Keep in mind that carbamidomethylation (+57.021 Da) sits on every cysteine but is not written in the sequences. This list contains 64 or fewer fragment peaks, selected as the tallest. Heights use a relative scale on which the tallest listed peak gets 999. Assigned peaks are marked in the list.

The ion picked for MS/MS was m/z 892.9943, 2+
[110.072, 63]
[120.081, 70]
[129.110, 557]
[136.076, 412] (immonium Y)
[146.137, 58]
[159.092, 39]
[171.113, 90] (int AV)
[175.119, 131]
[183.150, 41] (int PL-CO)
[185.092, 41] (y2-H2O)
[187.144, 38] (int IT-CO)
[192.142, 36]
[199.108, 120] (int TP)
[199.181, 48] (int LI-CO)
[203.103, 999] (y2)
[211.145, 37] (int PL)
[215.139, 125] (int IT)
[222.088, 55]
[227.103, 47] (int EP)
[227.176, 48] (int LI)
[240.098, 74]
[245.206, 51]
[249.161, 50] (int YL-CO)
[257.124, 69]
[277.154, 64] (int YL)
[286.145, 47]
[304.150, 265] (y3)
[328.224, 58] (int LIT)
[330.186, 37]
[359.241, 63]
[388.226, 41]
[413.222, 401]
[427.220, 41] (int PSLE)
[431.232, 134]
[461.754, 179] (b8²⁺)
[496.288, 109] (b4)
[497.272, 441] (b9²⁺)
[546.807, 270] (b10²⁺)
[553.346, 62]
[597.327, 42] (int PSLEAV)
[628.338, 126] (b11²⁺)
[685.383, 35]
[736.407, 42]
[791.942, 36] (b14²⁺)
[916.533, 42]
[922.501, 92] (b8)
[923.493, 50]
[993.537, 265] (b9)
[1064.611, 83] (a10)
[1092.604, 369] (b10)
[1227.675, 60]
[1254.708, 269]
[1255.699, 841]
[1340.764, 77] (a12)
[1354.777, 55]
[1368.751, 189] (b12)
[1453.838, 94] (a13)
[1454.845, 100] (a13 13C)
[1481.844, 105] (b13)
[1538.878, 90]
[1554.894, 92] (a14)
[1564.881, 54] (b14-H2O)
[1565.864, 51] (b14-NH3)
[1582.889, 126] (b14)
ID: REPLPSLEAVYLITPS [99%]
Share of listed intensity explained: 61%
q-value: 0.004
Source protein: Syntaxin-binding protein 1 (STXBP1, P61764)
Observed mass: 1783.974 Da
Residues the ladder does not order: R1-L4, P5-E8, P15-S16

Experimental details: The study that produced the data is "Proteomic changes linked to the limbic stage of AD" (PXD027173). The analysed material came from Homo sapiens. Experimental condition: material: brain tissue, entorhinal cortex; clinical group: Alzheimer's disease (Braak stage III-IV); extract: NAS-d3 chemical acetylation, unenriched peptides (global proteome and acetylome). Proteins were digested with trypsin. Acquisition: HCD on Q Exactive HF.